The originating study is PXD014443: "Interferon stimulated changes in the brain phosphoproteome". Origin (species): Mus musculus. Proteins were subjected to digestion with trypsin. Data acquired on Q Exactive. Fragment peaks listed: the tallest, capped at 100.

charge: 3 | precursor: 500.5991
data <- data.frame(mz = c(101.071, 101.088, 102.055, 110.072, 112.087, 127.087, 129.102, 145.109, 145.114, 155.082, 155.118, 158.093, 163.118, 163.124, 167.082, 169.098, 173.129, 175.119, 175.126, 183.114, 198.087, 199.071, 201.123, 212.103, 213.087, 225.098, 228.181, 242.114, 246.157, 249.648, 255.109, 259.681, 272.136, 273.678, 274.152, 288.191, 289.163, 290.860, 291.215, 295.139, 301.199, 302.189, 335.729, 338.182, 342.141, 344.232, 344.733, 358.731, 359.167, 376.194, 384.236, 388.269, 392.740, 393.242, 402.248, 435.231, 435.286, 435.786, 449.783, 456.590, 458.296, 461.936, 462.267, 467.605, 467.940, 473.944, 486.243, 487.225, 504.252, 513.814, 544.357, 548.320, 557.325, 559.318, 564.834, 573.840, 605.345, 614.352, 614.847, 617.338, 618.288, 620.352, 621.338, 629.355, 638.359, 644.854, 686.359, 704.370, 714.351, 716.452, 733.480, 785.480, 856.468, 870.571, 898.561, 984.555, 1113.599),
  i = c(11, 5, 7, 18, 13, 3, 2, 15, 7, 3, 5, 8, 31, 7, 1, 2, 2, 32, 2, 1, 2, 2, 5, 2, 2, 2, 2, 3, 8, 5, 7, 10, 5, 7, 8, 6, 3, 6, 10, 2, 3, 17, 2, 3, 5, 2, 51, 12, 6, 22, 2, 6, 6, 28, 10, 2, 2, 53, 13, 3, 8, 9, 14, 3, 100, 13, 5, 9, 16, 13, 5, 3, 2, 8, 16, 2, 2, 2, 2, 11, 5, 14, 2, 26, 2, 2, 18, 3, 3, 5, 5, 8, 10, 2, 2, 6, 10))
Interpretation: [+144.1021]-EK[+144.1021]GLS[+79.9663]LQSNR
Assignment confidence: confident, 99%
Elemental formula: C54[13C]6H107N18[15N]2O22P | Theoretical neutral mass: 1498.7748 Da | Error: +0.4 ppm | Explained intensity: 49% | Bond coverage: 9 of 9 | From protein: Fasciculation and elongation protein zeta-1 (Fez1, Q8K0X8) | Species: Mus musculus | Neutral mass: 1498.775 Da
Peak assignments: immonium Q = 101.071; immonium E = 102.055; immonium R-NH3 = 112.087; whole tag = 145.109; y1-NH3 = 158.093; y1 = 175.119; a1 = 246.157; y2-NH3 = 272.136; b2 2+ = 273.678; b1 = 274.152; y2 = 289.163; b3 2+ = 302.189; b4 2+ = 358.731; y3-NH3 = 359.167; y3 = 376.194; b5-H3PO4 2+ = 393.242; b6-H3PO4 2+ = 449.783; precursor-H3PO4 3+ = 467.940; y4-H2O = 486.243; y4-NH3 = 487.225; y4 = 504.252; b7-H3PO4 2+ = 513.814; b8-H3PO4 2+ = 557.325; y9-H3PO4 2+ = 564.834; b9-H3PO4 2+ = 614.352; y5 = 617.338; y6-H3PO4 = 686.359; b4 = 716.452; b5-H3PO4 = 785.480; y8-H3PO4 = 856.468; b6-H3PO4 = 898.561